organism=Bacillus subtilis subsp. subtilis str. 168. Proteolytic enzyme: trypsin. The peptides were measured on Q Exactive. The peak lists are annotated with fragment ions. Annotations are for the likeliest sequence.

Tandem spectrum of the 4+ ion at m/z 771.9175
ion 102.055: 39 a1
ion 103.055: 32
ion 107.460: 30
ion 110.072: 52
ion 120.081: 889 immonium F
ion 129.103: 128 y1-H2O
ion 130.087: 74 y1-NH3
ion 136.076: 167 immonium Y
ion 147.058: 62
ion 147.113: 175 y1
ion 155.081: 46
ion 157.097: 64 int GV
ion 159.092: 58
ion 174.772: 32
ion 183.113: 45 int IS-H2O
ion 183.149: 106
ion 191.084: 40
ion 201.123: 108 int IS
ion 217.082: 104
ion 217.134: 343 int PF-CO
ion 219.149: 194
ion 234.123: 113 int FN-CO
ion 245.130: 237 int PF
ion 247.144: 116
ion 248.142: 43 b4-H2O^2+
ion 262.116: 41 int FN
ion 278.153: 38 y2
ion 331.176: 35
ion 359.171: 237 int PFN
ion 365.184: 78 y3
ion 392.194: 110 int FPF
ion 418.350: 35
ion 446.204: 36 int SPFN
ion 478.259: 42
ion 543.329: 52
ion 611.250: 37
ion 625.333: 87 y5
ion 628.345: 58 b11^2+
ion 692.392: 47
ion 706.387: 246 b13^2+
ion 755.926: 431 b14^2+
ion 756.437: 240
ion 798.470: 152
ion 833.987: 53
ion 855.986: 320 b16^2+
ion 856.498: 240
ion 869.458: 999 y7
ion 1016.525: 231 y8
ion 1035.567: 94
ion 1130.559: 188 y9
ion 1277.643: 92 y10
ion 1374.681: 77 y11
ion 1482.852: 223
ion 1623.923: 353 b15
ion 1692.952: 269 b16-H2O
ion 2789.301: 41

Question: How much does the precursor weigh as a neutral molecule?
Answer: That works out to 3083.641 Da: (m/z − 1.00728) × 4.

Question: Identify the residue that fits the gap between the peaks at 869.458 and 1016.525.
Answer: Measured gap 147.067 versus residue mass 147.068: a match to phenylalanine (F).

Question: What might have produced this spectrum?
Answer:
1. ENRLYRVPAGVVGVISPFNFPFFLSMK (99%)

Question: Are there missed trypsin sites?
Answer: Cleavage did not occur after R3 and R6; the total is 2.

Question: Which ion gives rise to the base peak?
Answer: Peak at m/z 869.458, assigned y7: the last 7 residues (PFFLSMK), charge 1+.

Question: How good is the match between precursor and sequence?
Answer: Compared with the calculated m/z (771.9178), the error amounts to -0.3 ppm.

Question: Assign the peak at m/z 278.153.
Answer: The signal at m/z 278.153 corresponds to y2, namely the last 2 residues (MK), charge 1+.